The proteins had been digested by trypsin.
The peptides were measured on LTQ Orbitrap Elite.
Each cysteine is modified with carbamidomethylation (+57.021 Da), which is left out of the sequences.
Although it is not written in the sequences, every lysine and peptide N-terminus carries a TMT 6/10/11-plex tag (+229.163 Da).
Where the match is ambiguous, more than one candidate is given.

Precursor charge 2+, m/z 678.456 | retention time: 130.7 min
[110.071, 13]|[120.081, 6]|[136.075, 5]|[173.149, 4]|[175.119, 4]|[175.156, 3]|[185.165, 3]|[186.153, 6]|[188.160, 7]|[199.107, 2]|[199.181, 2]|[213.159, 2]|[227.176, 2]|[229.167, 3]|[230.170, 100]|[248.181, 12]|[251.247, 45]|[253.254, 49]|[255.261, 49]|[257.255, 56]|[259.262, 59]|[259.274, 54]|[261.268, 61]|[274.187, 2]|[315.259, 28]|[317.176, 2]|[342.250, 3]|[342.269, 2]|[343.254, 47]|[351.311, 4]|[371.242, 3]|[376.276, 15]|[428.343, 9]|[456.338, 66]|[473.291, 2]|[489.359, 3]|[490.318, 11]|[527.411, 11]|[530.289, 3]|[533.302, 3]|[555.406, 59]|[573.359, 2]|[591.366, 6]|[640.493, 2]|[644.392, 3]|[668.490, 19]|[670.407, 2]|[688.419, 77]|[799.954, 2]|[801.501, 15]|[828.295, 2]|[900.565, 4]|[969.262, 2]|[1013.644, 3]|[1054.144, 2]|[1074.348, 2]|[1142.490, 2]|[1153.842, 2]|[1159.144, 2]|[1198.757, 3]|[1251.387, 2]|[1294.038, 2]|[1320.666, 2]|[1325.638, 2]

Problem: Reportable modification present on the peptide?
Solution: Nope.

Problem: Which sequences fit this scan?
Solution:
- LLVIPTNK | 0.99

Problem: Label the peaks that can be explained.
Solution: [(230.170, "cleaved tag"), (315.259, "a1"), (343.254, "b1"), (376.276, "y1"), (428.343, "a2"), (456.338, "b2"), (473.291, "y2-NH3"), (490.318, "y2"), (527.411, "a3"), (555.406, "b3"), (573.359, "y3-H2O"), (591.366, "y3"), (640.493, "a4"), (668.490, "b4"), (670.407, "y4-H2O"), (688.419, "y4"), (801.501, "y5"), (900.565, "y6")]

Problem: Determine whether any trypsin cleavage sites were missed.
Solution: Missed cleavages: none.

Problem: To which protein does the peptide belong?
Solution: Phosphatidate cytidylyltransferase, mitochondrial (MGAL_10B061979, A0A8B6FP37), residues 150 to 157.